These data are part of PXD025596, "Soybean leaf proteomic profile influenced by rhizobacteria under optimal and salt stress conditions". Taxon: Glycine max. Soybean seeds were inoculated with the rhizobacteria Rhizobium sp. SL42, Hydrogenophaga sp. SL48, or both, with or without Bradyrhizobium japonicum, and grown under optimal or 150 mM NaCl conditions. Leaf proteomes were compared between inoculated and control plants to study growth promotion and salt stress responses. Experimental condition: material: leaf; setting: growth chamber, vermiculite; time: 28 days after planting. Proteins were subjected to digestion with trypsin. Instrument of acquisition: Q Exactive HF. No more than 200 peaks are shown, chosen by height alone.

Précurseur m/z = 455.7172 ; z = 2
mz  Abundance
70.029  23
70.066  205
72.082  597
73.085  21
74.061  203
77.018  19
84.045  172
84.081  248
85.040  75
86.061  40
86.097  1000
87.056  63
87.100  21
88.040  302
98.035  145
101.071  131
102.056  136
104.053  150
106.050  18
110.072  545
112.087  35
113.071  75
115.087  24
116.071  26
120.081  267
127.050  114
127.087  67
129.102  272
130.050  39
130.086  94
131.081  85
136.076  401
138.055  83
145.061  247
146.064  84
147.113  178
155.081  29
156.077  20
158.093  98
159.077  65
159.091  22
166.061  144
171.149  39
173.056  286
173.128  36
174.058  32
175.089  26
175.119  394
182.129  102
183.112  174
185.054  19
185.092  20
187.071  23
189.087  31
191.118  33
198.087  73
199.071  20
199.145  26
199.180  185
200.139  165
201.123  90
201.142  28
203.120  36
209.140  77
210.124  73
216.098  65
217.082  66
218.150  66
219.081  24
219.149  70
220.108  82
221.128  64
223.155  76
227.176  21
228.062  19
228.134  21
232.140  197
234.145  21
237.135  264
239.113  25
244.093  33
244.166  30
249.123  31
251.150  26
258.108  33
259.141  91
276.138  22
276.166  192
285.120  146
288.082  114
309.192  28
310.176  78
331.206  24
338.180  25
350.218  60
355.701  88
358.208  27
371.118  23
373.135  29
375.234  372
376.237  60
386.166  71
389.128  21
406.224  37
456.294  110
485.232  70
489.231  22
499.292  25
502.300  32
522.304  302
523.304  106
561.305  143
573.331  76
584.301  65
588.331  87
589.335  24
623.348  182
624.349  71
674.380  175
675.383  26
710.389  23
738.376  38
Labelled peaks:
immonium V: 72.082
immonium V isotope: 73.085
immonium T: 74.061
a1: 88.040
immonium R-NH3: 112.087
immonium F: 120.081
a2: 145.061
y1-NH3: 158.093
b2: 173.056
b2 isotope: 174.058
y1: 175.119
y2-NH3: 259.141
y2: 276.166
b3: 288.082
y3-NH3: 358.208
b4-H2O: 371.118
y3: 375.234
y3 isotope: 376.237
b4: 389.128
y4: 522.304
y4 isotope: 523.304
y5: 623.348
y5 isotope: 624.349
y6: 738.376
Proposed peptide: DGDTFVTR (99%)
Molecular formula: C38H59N11O15
Theoretical neutral mass: 909.4192 Da
Mass error: +0.7 ppm
Share of listed intensity explained: 32%
Bond coverage: 6 of 7
Protein match: acetate--CoA ligase (LOC100789257, I1ML63)
Organism: Glycine max
Precursor neutral mass: 909.420 Da
Order taken from the database: D1-G2